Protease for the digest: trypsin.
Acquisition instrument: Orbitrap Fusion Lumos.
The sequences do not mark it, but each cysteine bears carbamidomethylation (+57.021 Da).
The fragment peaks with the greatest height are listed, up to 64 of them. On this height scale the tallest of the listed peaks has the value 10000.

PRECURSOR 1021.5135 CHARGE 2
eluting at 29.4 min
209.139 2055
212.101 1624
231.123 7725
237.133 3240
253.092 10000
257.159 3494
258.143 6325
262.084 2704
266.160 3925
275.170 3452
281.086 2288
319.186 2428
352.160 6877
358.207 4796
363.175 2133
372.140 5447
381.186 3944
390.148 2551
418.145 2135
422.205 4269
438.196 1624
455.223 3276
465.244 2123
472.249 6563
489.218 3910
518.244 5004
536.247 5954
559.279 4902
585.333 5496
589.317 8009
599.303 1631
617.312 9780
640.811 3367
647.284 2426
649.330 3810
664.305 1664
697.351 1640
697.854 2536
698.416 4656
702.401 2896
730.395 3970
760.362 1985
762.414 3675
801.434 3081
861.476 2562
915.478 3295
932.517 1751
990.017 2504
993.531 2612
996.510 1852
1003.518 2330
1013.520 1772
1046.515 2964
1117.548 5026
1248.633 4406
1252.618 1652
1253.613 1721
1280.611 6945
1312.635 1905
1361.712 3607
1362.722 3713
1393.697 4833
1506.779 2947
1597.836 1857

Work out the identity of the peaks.
275.170 y(2); 422.205 y(3); 536.247 y(4); 649.330 y(5); 762.414 y(6); 996.510 y(8); 1312.635 y(11); 266.160 b(2); 381.186 b(3); 518.244 b(4); 617.312 b(5); 730.395 b(6); 801.434 b(7); 915.478 b(8); 1046.515 b(9); 1117.548 b(10); 559.279 b(10)++; 1280.611 b(11); 640.811 b(11)++; 1393.697 b(12); 697.351 b(12)++; 1506.779 b(13); 257.159 y(2)-H2O; 258.143 y(2)-NH3; 358.207 y(3)-CH4SO; 472.249 y(4)-CH4SO; 585.333 y(5)-CH4SO; 698.416 y(6)-CH4SO; 861.476 y(7)-CH4SO; 932.517 y(8)-CH4SO; 1248.633 y(11)-CH4SO; 1361.712 y(12)-CH4SO; 1597.836 y(14)-CH4SO; 363.175 b(3)-H2O; 599.303 b(5)-H2O; 589.317 a(5); 702.401 a(6); 1252.618 a(11); 209.139 int. HV-CO; 237.133 int. HV; 253.092 int. HD; 262.084 int. NM(+15.99); 352.160 int. DHV; 390.148 int. HDH; 465.244 int. DHVI; 489.218 int. HDHV; 697.854 b(12)++ 13C; 1253.613 a(11) 13C; 1362.722 y(12)-CH4SO 13C

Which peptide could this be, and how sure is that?
- KHDHVIANMAYLLNM(+15.99)QK (99%)

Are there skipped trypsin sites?
n = 1; after K1.

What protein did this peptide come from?
Tryptophan halogenase (Fjoh_1110, A5FKY4), residues 395 to 411.